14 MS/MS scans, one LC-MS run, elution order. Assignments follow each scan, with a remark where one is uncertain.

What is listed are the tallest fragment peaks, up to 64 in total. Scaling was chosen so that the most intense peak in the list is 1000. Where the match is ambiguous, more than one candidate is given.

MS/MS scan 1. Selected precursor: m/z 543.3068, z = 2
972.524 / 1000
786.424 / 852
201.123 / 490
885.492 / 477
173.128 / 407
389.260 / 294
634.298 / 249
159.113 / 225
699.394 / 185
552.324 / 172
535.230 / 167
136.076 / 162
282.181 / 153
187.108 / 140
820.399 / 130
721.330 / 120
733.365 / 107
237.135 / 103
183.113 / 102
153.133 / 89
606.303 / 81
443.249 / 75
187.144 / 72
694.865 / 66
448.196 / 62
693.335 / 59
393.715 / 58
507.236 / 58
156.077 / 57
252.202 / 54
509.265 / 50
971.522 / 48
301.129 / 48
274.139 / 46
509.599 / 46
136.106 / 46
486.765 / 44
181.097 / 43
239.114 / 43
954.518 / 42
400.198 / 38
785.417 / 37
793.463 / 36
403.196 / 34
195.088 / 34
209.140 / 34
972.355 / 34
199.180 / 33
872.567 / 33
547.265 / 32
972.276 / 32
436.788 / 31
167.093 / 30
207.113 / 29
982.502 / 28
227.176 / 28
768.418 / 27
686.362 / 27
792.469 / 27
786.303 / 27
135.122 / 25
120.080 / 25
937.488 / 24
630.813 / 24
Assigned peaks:
y1 +K[Label:13C(6)] 153.133
y2 +V 252.202
y3 +H 389.260
y4 +Y 552.324
y5 +F 699.394
y6 +S 786.424
y6^2 393.715
y7 +V 885.492
y7^2 443.249
y8 +S 972.524
y8^2 486.765
b2 +IS 201.123
y1-H2O 135.122
y1-NH3 136.106
y6-H2O 768.418
y8-H2O 954.518
b2-H2O 183.113
b3-H2O 282.181
a2 173.128
internal SV-CO 159.113
internal SV 187.108
internal HV-CO 209.140
internal HV 237.135
internal SVS 274.139
internal YH 301.129
internal YHV 400.198
internal FYH 448.196
internal SFYH 535.230
internal FYHV 547.265
imm(F) 120.080
imm(Y) 136.076
Best hit: ISVSFYHVK[Label:13C(6)]
Conf.: 99%
Lower-ranked matches: none close
Formula: C46[13C]6H78N12O13; Theoretical neutral mass: 1084.6013 Da; Observed mass: 1084.599 Da; Residues the ladder does not order: none

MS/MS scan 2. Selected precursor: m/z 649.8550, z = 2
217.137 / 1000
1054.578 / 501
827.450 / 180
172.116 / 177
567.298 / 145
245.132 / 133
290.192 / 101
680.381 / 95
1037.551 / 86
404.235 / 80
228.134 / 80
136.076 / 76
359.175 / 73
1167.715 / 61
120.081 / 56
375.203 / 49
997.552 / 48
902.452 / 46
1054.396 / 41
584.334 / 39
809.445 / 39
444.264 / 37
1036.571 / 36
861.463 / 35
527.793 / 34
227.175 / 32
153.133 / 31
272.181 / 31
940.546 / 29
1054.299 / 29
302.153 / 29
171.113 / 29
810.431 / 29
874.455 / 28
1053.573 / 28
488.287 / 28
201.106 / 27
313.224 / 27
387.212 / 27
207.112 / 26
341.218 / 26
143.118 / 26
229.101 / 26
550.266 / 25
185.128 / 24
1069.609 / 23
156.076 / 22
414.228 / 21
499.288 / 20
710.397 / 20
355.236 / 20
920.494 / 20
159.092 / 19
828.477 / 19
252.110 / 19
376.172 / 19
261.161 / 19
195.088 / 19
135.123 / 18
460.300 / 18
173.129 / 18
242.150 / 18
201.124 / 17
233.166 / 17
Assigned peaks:
y1 +K[Label:13C(6)] 153.133
y2 +H 290.192
y3 +N 404.235
y4 +Y 567.298
y5 +I 680.381
y6 +F 827.450
y6^2 414.228
y8 +GL 997.552
y9 +G 1054.578
y9^2 527.793
y10^2 +I 584.334
b2 +MI 245.132
b3 +G 302.153
b4 +G 359.175
y1-H2O 135.123
y2-H2O 272.181
y3-NH3 387.212
y4-NH3 550.266
y6-NH3 810.431
y9-NH3 1037.551
a2 217.137
internal IG-CO 143.118
internal IG 171.113
internal IGG 228.134
internal LF-CO 233.166
internal NH 252.110
internal LF 261.161
internal IGGL 341.218
internal GGLF 375.203
imm(F) 120.081
imm(Y) 136.076
Best hit: MIGGLFIYNHK[Label:13C(6)]
Conf.: 99%
Lower-ranked matches: none close
Formula: C55[13C]6H93N15O14S; Theoretical neutral mass: 1297.6948 Da; Observed mass: 1297.695 Da; Residues the ladder does not order: none

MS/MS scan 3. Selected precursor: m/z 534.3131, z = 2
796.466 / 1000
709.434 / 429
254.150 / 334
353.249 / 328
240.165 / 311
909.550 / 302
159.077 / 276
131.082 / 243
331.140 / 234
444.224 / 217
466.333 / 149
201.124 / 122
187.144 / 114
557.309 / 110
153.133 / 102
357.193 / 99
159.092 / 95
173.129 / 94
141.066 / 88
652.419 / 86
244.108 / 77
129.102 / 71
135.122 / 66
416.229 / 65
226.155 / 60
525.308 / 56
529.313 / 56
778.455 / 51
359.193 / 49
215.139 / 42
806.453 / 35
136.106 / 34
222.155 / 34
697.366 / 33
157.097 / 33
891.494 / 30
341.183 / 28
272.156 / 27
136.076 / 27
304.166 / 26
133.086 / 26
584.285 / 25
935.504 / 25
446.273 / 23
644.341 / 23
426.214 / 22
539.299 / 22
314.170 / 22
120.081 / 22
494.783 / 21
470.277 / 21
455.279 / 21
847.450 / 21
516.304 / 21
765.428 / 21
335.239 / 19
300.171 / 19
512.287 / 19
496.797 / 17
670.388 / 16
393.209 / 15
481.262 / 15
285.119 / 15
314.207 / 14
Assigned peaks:
y1 +K[Label:13C(6)] 153.133
y2 +S 240.165
y3 +L 353.249
y4 +I 466.333
y5 +W 652.419
y6 +G 709.434
y7 +S 796.466
y8 +L 909.550
y8^2 455.279
b2 +GT 159.077
b4 +LS 359.193
y1-H2O 135.122
y1-NH3 136.106
y2-H2O 222.155
y3-H2O 335.239
y7-H2O 778.455
y8-H2O^2 446.273
y9-H2O^2 496.797
b2-H2O 141.066
b3-H2O 254.150
b4-H2O 341.183
b6-H2O 584.285
b7-H2O 697.366
a2 131.082
p-H2O^2 525.308
internal LS-CO 173.129
internal TL-CO 187.144
internal LS 201.124
internal TL 215.139
internal GW 244.108
internal WI 300.171
internal ILS 314.207
internal SGW 331.140
internal GWI 357.193
internal LSGW 444.224
internal GWIL 470.277
imm(W) 159.092
Best hit: GTLSGWILSK[Label:13C(6)]
Conf.: 99%
Lower-ranked matches: none close
Formula: C43[13C]6H80N12O14; Theoretical neutral mass: 1066.6118 Da; Observed mass: 1066.612 Da; Residues the ladder does not order: G1-T2

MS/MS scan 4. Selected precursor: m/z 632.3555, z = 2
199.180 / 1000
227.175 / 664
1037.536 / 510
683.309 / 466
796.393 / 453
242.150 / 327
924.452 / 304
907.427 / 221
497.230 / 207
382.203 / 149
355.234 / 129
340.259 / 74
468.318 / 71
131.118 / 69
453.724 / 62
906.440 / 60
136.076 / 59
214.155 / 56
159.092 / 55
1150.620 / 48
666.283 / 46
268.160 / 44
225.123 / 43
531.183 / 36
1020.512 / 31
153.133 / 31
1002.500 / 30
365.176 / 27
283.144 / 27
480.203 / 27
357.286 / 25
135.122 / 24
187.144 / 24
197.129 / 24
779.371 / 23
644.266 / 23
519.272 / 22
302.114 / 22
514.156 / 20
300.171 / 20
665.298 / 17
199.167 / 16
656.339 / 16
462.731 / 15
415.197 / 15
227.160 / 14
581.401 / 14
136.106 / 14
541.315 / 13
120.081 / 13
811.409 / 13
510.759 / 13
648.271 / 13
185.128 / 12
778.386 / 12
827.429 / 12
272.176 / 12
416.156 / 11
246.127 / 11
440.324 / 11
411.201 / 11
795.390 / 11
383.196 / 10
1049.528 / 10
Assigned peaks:
y1 +K[Label:13C(6)] 153.133
y2 +D 268.160
y3 +N 382.203
y4 +D 497.230
y5 +W 683.309
y6 +I 796.393
y7 +Q 924.452
y7^2 462.731
y8 +I 1037.536
y8^2 519.272
y9 +I 1150.620
b2 +LI 227.175
b3 +I 340.259
b4 +Q 468.318
b5 +I 581.401
y1-H2O 135.122
y1-NH3 136.106
y3-NH3 365.176
y4-NH3 480.203
y5-H2O 665.298
y5-NH3 666.283
y6-H2O 778.386
y6-NH3 779.371
y7-H2O 906.440
y7-NH3 907.427
y7-H2O^2 453.724
y8-NH3 1020.512
y8-NH3^2 510.759
a2 199.180
a4 440.324
internal IQ-CO 214.155
internal IQ 242.150
internal IW-CO 272.176
internal IW 300.171
internal WD 302.114
internal IIQ 355.234
internal IWD 415.197
internal WDN 416.156
internal WDND 531.183
internal IQIW 541.315
imm(W) 159.092
Best hit: LIIQIWDNDK[Label:13C(6)]
Conf.: 99%
Lower-ranked matches: none close
Formula: C52[13C]6H92N14O17; Theoretical neutral mass: 1262.6966 Da; Observed mass: 1262.696 Da; Residues the ladder does not order: none

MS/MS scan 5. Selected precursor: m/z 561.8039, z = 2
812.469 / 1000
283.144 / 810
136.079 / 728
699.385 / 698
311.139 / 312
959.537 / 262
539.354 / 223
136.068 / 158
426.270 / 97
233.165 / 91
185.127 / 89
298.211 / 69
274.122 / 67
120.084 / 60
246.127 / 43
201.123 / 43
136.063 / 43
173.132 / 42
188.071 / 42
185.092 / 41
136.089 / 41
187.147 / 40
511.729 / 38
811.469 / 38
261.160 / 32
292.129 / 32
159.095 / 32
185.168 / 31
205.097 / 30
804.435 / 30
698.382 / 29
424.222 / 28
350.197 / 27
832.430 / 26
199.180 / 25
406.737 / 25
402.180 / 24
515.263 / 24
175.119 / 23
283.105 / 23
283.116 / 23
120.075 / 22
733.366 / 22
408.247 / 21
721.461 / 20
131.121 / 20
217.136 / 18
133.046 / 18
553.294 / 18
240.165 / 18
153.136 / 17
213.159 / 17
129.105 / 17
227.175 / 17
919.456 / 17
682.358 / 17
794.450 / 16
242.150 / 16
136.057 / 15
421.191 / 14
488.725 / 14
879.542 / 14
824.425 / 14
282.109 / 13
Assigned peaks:
y1 +R[Label:13C(6)15N(4)] 185.127
y2 +L 298.211
y3 +Q 426.270
y4 +L 539.354
y5 +C[Carbamidomethyl] 699.385
y5^2 350.197
y6 +L 812.469
y6^2 406.737
y7 +F 959.537
b2 +YF 311.139
b3 +L 424.222
y5-NH3 682.358
a2 283.144
p-NH3^2 553.294
internal FL-CO 233.165
internal LQ 242.150
internal LC[Carbamidomethyl]-CO 246.127
internal FL 261.160
internal LC[Carbamidomethyl] 274.122
internal C[Carbamidomethyl]LQ 402.180
internal FLC[Carbamidomethyl] 421.191
internal LC[Carbamidomethyl]LQ 515.263
imm(C(cam)) 133.046
Best hit: YFLC[Carbamidomethyl]LQLR[Label:13C(6)15N(4)]
Conf.: 99%
Lower-ranked matches: none close
Formula: C46[13C]6H81N9[15N]4O12S; Theoretical neutral mass: 1121.5931 Da; Observed mass: 1121.593 Da; Residues the ladder does not order: none

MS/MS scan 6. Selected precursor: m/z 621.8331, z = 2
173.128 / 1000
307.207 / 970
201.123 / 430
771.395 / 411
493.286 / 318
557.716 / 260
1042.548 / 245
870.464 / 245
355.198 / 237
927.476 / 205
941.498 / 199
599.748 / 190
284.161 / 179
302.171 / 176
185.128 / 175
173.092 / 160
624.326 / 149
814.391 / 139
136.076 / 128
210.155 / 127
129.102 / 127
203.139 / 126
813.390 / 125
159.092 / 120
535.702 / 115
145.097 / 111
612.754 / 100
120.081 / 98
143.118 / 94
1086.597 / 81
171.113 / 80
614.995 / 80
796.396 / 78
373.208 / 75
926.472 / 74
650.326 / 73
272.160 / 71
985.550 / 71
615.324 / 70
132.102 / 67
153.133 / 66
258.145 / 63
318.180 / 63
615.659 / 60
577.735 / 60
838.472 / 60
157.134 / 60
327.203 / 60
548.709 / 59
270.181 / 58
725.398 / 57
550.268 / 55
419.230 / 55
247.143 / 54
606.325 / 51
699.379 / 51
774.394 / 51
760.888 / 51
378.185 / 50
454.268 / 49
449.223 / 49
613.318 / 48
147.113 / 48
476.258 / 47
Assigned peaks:
y1 +K[Label:13C(6)] 153.133
y2 +G 210.155
y3 +P 307.207
y4 +W 493.286
y5 +M 624.326
y6 +F 771.395
y7 +V 870.464
y8 +A 941.498
y9 +T 1042.548
b2 +SL 201.123
b3 +T 302.171
b4 +A 373.208
y4-NH3 476.258
b3-H2O 284.161
b4-H2O 355.198
b5-H2O 454.268
a2 173.128
p-NH3^2 613.318
internal AV-CO 143.118
internal TA-CO 145.097
internal AV 171.113
internal TA 173.092
internal VF 247.143
internal TAV 272.160
internal AVF 318.180
internal VFM 378.185
internal TAVF 419.230
internal AVFM 449.223
imm(F) 120.081
imm(W) 159.092
Best hit: SLTAVFMWPGK[Label:13C(6)]
Conf.: 99%
Lower-ranked matches: none close
Formula: C53[13C]6H89N13O14S; Theoretical neutral mass: 1241.6574 Da; Observed mass: 1241.652 Da; Residues the ladder does not order: S1-L2

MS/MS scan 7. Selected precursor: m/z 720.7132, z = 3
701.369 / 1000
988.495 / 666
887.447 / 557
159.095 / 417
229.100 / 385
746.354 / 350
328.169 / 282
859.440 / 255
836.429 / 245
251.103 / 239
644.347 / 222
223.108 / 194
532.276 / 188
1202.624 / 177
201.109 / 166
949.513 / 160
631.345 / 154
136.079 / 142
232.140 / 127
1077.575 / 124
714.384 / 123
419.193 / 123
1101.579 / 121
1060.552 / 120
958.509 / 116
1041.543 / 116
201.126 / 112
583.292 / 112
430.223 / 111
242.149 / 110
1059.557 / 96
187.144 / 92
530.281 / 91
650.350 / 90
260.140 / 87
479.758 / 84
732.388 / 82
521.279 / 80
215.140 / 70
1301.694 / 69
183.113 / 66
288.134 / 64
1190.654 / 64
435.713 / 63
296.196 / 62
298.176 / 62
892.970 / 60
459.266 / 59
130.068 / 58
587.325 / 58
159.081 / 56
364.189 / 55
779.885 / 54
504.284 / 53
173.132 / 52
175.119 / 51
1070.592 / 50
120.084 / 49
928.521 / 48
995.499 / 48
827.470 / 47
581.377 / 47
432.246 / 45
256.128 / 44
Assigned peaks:
y1 +R 175.119
y2 +G 232.140
y4 +NI 459.266
y5 +Q 587.325
y6 +G 644.347
y7 +G 701.369
y8 +W 887.447
y9 +T 988.495
y10 +I 1101.579
y11 +T 1202.624
y12 +V 1301.694
b2 +PM 229.100
b3 +V 328.169
b6 +PGT 583.292
b7 +Y 746.354
b8 +I 859.440
b9 +V 958.509
b10 +T 1059.557
y8-NH3^2 435.713
b10-H2O 1041.543
a2 201.109
internal VT-CO 173.132
internal VT-H2O 183.113
internal TI-CO 187.144
internal VT 201.126
internal TI 215.140
internal PGT 256.128
internal TW-CO 260.140
internal TW 288.134
internal PGTY 419.193
internal PGTYI 532.276
internal PGTYIV 631.345
b10 M+1 1060.552
Best hit: PMVPGTYIVTITWGGQNIGR
Conf.: 99%
Lower-ranked matches: none close
Formula: C98H154N26O27S; Theoretical neutral mass: 2159.1197 Da; Observed mass: 2159.118 Da; Residues the ladder does not order: P1-M2, P4-T6, N17-I18

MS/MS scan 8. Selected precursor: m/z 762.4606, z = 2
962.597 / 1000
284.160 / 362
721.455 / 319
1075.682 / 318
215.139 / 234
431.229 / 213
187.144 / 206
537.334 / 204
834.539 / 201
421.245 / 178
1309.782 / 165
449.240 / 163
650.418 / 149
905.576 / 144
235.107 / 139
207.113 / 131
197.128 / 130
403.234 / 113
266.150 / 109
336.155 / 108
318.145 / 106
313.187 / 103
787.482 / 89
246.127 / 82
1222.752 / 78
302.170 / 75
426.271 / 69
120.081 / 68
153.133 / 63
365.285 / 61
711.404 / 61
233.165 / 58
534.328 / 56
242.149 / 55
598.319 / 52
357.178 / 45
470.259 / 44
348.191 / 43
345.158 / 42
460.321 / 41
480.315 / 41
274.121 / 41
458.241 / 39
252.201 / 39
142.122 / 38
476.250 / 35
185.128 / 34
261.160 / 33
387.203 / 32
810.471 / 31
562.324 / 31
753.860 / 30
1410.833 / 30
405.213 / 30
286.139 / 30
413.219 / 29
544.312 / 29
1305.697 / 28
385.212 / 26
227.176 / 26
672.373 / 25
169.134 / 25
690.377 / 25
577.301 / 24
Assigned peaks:
y1 +K[Label:13C(6)] 153.133
y2 +V 252.201
y3 +L 365.285
y4 +D 480.315
y5 +G 537.334
y6 +I 650.418
y7 +A 721.455
y8 +I 834.539
y9 +A 905.576
y10 +G 962.597
y11 +I 1075.682
y12 +F 1222.752
y13 +S 1309.782
y14 +T 1410.833
b2 +LT 215.139
b3 +S 302.170
b4 +F 449.240
b5 +I 562.324
b7 +GA 690.377
b2-H2O 197.128
b3-H2O 284.160
b4-H2O 431.229
b5-H2O 544.312
b7-H2O 672.373
a2 187.144
a4 421.245
a5 534.328
internal AI 185.128
internal SF-CO 207.113
internal FI-CO 233.165
internal SF 235.107
internal IGA 242.149
internal FI 261.160
internal IGD 286.139
internal GAIA 313.187
internal TSF-H2O 318.145
internal TSF 336.155
internal SFI 348.191
internal AIGD 357.178
internal GDLV 385.212
internal SFIG 405.213
imm(F) 120.081
Best hit: LTSFIGAIAIGDLVK[Label:13C(6)]
Conf.: 99%
Lower-ranked matches: none close
Formula: C65[13C]6H120N16O20; Theoretical neutral mass: 1522.9066 Da; Observed mass: 1522.907 Da; Residues the ladder does not order: none

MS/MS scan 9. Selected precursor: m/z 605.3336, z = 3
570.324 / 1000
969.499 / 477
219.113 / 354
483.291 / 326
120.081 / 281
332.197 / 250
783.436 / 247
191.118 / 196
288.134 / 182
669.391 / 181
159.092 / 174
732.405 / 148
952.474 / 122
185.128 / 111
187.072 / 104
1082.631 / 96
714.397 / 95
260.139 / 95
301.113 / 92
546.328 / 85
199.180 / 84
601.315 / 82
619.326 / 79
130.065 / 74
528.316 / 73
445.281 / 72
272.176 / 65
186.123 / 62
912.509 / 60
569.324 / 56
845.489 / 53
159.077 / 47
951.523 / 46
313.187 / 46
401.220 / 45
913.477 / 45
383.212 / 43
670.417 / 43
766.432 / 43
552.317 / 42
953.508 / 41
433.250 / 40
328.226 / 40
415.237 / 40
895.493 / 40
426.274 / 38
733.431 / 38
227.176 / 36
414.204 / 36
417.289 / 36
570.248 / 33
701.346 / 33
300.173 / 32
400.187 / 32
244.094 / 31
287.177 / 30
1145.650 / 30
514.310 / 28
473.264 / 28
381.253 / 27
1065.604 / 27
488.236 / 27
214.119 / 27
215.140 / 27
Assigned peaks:
y1 +R[Label:13C(6)15N(4)] 185.128
y2 +Q 313.187
y3 +L 426.274
y4 +G 483.291
y5 +S 570.324
y6 +V 669.391
y7 +N 783.436
y9 +GE 969.499
b2 +FA 219.113
b3 +L 332.197
b4 +I 445.281
b5 +T 546.328
b6 +W 732.405
b7 +I 845.489
y5-H2O 552.317
y7-H2O^2 383.212
y9-NH3 952.474
b5-H2O 528.316
b6-H2O 714.397
a2 191.118
a4 417.289
internal GE-CO 159.077
internal NV-CO 186.123
internal GE 187.072
internal LI-CO 199.180
internal NV 214.119
internal IT 215.140
internal LI 227.176
internal EN 244.094
internal TW-CO 260.139
internal WI-CO 272.176
internal TW 288.134
internal WI 300.173
internal GEN 301.113
internal LIT 328.226
internal GENV 400.187
internal ITW 401.220
internal IGEN 414.204
internal LITW 514.310
imm(F) 120.081
imm(W) 159.092
Best hit: FALITWIGENVSGLQR[Label:13C(6)15N(4)]
Conf.: 99%
Lower-ranked matches: none close
Formula: C77[13C]6H130N18[15N]4O23; Theoretical neutral mass: 1812.9762 Da; Observed mass: 1812.979 Da; Residues the ladder does not order: F1-A2, G8-E9

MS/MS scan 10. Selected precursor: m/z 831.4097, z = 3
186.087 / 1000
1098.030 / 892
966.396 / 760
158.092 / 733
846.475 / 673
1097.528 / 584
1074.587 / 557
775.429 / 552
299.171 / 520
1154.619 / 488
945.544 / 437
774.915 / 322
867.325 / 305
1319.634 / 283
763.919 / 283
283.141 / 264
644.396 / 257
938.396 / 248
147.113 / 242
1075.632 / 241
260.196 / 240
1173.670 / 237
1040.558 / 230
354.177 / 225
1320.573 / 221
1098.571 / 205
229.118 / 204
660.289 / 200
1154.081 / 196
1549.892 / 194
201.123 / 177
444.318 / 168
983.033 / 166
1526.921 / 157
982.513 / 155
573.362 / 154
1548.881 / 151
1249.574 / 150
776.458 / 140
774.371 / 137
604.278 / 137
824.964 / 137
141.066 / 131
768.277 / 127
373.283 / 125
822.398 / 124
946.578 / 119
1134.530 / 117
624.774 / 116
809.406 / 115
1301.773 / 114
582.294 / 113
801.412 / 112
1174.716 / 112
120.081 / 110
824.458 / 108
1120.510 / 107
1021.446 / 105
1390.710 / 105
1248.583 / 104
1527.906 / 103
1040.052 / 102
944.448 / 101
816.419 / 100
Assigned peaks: no ion series assigned
Best hit: unassigned
Observed mass: 2491.207 Da

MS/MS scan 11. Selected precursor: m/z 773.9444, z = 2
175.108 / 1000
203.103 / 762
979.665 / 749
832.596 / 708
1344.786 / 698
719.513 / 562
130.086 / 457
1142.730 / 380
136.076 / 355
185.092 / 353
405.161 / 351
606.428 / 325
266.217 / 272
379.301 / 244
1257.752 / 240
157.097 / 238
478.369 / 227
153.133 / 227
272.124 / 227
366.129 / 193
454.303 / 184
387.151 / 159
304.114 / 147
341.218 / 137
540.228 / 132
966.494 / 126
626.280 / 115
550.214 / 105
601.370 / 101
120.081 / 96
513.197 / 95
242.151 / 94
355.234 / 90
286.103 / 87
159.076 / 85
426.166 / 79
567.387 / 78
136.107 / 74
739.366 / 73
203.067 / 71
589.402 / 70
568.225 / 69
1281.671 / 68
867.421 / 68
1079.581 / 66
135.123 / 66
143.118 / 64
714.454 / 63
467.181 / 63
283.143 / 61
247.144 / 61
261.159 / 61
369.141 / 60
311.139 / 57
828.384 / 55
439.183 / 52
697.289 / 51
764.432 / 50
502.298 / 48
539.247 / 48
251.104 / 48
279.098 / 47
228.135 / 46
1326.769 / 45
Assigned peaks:
y1 +K[Label:13C(6)] 153.133
y2 +L 266.217
y3 +L 379.301
y4 +V 478.369
y5 +Q 606.428
y6 +L 719.513
y7 +L 832.596
y8 +F 979.665
y9 +Y 1142.730
y10 +D 1257.752
y11 +S 1344.786
b2 +TT 203.103
b4 +SD 405.161
b5 +Y 568.225
b7 +FL 828.384
b11 1281.671
y1-H2O 135.123
y1-NH3 136.107
y5-NH3 589.402
y11-H2O 1326.769
b2-H2O 185.092
b3-H2O 272.124
b4-H2O 387.151
b5-H2O 550.214
b6-H2O 697.289
a2 175.108
a5 540.228
internal SD 203.067
internal QV 228.135
internal LQ 242.151
internal DY-CO 251.104
internal FL 261.159
internal DY 279.098
internal YF-CO 283.143
internal TSD-H2O 286.103
internal TSD 304.114
internal YF 311.139
internal LQV 341.218
internal LLQ 355.234
internal SDY 366.129
internal DYF 426.166
internal LLQV 454.303
internal TSDY 467.181
internal FLLQ 502.298
internal SDYF 513.197
internal DYFL 539.247
imm(F) 120.081
imm(Y) 136.076
Best hit: TTSDYFLLQVLLK[Label:13C(6)]
Conf.: 99%
Lower-ranked matches: none close
Formula: C67[13C]6H117N15O21; Theoretical neutral mass: 1545.8750 Da; Observed mass: 1545.874 Da; Residues the ladder does not order: none

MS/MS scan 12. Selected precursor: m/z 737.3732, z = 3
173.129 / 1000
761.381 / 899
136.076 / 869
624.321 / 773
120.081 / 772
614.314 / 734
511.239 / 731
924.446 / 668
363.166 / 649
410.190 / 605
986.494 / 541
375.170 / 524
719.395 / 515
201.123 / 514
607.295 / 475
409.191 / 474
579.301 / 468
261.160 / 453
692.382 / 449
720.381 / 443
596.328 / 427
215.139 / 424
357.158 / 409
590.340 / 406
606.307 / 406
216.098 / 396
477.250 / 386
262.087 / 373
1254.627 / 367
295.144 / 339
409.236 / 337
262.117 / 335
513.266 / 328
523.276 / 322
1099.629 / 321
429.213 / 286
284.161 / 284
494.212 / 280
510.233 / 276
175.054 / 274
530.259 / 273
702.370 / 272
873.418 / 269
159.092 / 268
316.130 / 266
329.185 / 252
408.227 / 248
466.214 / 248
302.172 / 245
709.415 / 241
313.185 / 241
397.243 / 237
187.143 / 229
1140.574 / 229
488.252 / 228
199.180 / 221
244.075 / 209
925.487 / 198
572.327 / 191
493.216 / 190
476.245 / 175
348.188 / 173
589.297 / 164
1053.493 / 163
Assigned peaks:
y2 +QR[Label:13C(6)15N(4)] 313.185
y4 +AE 513.266
y5 +T 614.314
y6 +F 761.381
y7 +Y 924.446
y8 +E 1053.493
b2 +TV 201.123
b3 +T 302.172
b3-H2O 284.161
b4-H2O 397.243
a2 173.129
internal IWE 429.213
internal TIWE 530.259
imm(F) 120.081
imm(Y) 136.076
imm(W) 159.092
Best hit: TVTIWEIINSEYFTAEQR[Label:13C(6)15N(4)]
Conf.: 90%
Lower-ranked matches: none close
Formula: C94[13C]6H150N20[15N]4O32; Theoretical neutral mass: 2209.0931 Da; Observed mass: 2209.098 Da; Residues the ladder does not order: T1-V2, I4-S10, A15-E16, Q17-R18

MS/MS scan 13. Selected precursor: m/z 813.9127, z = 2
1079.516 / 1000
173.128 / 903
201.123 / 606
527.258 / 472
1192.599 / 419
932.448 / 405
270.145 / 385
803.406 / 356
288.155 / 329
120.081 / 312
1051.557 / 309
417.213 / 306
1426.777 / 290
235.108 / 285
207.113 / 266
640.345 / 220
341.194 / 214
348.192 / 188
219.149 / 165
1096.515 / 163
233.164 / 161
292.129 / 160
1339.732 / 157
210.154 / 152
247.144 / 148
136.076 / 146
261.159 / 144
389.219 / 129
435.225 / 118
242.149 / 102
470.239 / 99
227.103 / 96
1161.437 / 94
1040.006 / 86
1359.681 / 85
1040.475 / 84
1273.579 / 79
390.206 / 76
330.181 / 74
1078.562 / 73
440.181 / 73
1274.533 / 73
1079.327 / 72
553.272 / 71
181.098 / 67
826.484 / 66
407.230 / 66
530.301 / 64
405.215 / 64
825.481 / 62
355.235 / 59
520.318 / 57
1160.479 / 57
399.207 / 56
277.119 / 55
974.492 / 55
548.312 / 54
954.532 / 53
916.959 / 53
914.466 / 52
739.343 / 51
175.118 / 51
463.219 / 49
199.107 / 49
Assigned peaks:
y2 +GK[Label:13C(6)] 210.154
y3 +M 341.194
y4 +E 470.239
y5 +G 527.258
y6 +I 640.345
y7 +Y 803.406
y8 +E 932.448
y9 +F 1079.516
y10 +L 1192.599
b2 +SL 201.123
b3 +S 288.155
b4 +F 435.225
b5 +L 548.312
b3-H2O 270.145
b4-H2O 417.213
b5-H2O 530.301
a2 173.128
a4 407.230
a5 520.318
internal SF-CO 207.113
internal FL-CO 233.164
internal SF 235.108
internal FL 261.159
internal FE 277.119
internal LSF-H2O 330.181
internal LSF 348.192
internal LFE 390.206
internal FEY 440.181
internal EYIG 463.219
internal LFEY 553.272
imm(F) 120.081
imm(Y) 136.076
Best hit: SLSFLFEYIGEMGK[Label:13C(6)]
Conf.: 99%
Lower-ranked matches: none close
Formula: C70[13C]6H113N15O22S; Theoretical neutral mass: 1625.8107 Da; Observed mass: 1625.811 Da; Residues the ladder does not order: S1-L2, G13-K14

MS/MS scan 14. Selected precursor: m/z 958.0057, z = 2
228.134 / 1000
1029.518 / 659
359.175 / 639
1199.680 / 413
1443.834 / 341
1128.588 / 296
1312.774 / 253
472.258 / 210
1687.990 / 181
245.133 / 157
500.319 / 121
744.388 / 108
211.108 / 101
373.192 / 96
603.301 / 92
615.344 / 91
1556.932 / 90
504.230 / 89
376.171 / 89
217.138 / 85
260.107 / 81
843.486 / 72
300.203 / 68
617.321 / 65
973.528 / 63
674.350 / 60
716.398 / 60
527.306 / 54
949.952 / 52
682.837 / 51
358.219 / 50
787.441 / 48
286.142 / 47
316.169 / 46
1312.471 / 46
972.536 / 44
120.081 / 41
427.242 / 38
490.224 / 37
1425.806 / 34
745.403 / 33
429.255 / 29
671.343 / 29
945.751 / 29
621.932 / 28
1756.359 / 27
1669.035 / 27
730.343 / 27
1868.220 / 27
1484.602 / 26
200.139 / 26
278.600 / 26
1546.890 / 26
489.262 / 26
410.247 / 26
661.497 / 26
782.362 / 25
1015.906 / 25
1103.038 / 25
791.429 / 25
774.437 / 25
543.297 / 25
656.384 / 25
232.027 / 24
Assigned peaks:
y2 +FK[Label:13C(6)] 300.203
y4 +SI 500.319
y5 +D 615.344
y6 +E 744.388
y9 +GEV 1029.518
y10 +V 1128.588
b2 +VQ 228.134
b3 +M 359.175
b4 +I 472.258
b5 +M 603.301
b2-NH3 211.108
a2 200.139
internal MI-CO 217.138
internal MI 245.133
internal QM 260.107
internal VGE 286.142
internal MLA 316.169
internal IML 358.219
internal QMI 373.192
internal MIM 376.171
internal IMLA 429.255
internal MIML 489.262
internal QMIM 504.230
imm(F) 120.081
y6 M+1 745.403
Best hit: VQMIMLAVGEVEDSIFK[Label:13C(6)]
Conf.: 99%
Lower-ranked matches: none close
Formula: C79[13C]6H141N19O26S2; Theoretical neutral mass: 1913.9938 Da; Observed mass: 1913.997 Da; Residues the ladder does not order: V1-Q2, L6-A7, G9-V11, S14-I15, F16-K17

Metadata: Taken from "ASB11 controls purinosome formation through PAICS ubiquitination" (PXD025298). This one is from Homo sapiens. Conditions of this sample: material: kidney cells; treatment: proteasome inhibitor MG132; dose: 1 mM; time: 16 hours; medium: SILAC DMEM with 10% dialyzed fetal bovine serum; extract: K-ε-GG ubiquitin remnant peptide enrichment; method: SILAC (heavy Arg10/Lys6 vs light), Orbitrap Elite; silac mix: ASB11 overexpression (heavy) vs empty vector (light). Digestion protease: trypsin. Tandem mass spectra were obtained by HCD.